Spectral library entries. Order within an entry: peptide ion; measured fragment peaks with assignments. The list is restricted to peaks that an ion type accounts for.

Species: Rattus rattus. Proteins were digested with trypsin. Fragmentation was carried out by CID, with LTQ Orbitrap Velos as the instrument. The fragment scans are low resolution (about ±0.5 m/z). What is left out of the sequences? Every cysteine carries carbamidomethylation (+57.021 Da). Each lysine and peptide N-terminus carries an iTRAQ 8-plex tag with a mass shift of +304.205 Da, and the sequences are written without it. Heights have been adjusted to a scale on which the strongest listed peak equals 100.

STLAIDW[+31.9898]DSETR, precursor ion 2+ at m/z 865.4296
276.23 28 y2
392.34 14 b1
465.42 3 a2
474.36 5 y4-H2O
475.39 15 b2-H2O
492.30 77 y4
578.44 10 a3
588.41 20 b3-H2O
589.43 6 b3-H2O 13C
606.44 28 b3
607.31 12 y5
649.53 4 a4
659.50 6 b4-H2O
677.52 52 b4
678.53 9 b4 13C
762.49 5 a5
772.64 4 b5-H2O
790.64 33 b5
791.56 9 b5 13C
807.43 4 y6-H2O
825.44 100 y6
826.45 27 y6 13C
887.62 9 b6-H2O
905.67 68 b6
906.67 22 b6 13C
940.49 44 y7
941.48 18 y7 13C
1053.51 36 y8
1054.53 15 y8 13C
1123.73 7 b7
1124.56 65 y9
1125.55 33 y9 13C
1237.59 32 y10
1238.63 64 b8
1239.63 24 b8 13C
1320.63 4 y11-H2O
1338.66 44 y11
1339.65 22 y11 13C
1436.70 7 b10-H2O
1454.69 20 b10
1455.68 10 b10 13C
Match confidence: 90%